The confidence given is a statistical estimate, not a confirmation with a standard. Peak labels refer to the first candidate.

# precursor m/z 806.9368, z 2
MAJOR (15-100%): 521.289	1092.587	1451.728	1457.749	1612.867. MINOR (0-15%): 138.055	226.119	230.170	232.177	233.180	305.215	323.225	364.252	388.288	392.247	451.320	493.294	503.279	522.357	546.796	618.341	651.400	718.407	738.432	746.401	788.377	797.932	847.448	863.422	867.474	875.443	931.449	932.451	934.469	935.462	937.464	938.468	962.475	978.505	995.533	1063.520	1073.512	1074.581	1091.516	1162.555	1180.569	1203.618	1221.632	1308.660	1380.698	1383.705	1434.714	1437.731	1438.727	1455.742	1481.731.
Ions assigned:
451.320,y_1
522.357,y_2
651.400,y_3
738.432,y_4
867.474,y_5
995.533,y_6
1092.587,y_7
546.796,y_7++
1221.632,y_8
392.247,b_1
521.289,b_2
618.341,b_3
746.401,b_4
875.443,b_5
962.475,b_6
1091.516,b_7
1162.555,b_8
978.505,y_6-NH3
1074.581,y_7-H2O
1203.618,y_8-H2O
503.279,b_2-H2O
1073.512,b_7-H2O
364.252,a_1
493.294,a_2
718.407,a_4
847.448,a_5
1063.520,a_7
797.932,precursor-H2O++
1612.867,precursor
305.215,intact tag
Match: (+304.21)-SEPQESEAK(+304.21) 99%
Calculated monoisotopic mass: 1611.8601 Da
Mass error: -0.7 ppm
Cleavages seen: 8 of 8
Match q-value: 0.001
Protein's organism: Rattus norvegicus
Precursor neutral mass: 1611.859 Da
Residues the ladder does not order: none

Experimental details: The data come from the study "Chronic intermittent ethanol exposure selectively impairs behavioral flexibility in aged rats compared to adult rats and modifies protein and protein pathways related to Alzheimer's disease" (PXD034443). The sample analysed here came from Rattus norvegicus. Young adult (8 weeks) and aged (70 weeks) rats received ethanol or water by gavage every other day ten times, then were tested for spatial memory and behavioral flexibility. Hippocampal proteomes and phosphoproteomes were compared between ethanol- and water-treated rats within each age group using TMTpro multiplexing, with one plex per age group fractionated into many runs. Peptides were produced with trypsin as the protease. Spectrometer: Q Exactive HF.